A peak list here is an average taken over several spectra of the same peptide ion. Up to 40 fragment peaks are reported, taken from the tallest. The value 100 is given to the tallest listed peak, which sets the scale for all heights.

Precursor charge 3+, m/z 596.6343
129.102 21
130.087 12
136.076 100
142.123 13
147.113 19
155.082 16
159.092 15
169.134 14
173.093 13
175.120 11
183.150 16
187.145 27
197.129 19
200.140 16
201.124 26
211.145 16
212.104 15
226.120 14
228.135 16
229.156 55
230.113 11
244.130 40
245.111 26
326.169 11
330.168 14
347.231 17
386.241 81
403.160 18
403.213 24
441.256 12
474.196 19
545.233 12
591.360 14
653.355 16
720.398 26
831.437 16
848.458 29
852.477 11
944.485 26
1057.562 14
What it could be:
#1 EAYGAAYTLQEMLTVK | 0.90
Molecular formula: C80H126N18O26S | Calculated mass: 1786.8811 Da | Intensity explained: 45% | Protein match: DNA-directed RNA polymerase subunit beta (rpoB, P0A8V2) | Residues: 1279-1294
Peak assignments: 147.113 -> y1, 347.231 -> y3, 591.360 -> y5, 720.398 -> y6, 848.458 -> y7, 129.102 -> y1-H2O, 130.087 -> y1-NH3, 229.156 -> y2-NH3, 831.437 -> y7-NH3, 403.160 -> b4-H2O, 474.196 -> b5-H2O, 545.233 -> b6-H2O, 173.093 -> a2, 201.124 -> internal TV, 136.076 -> imm. Y

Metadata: Sample species: Escherichia coli. Tandem mass spectra were obtained by HCD.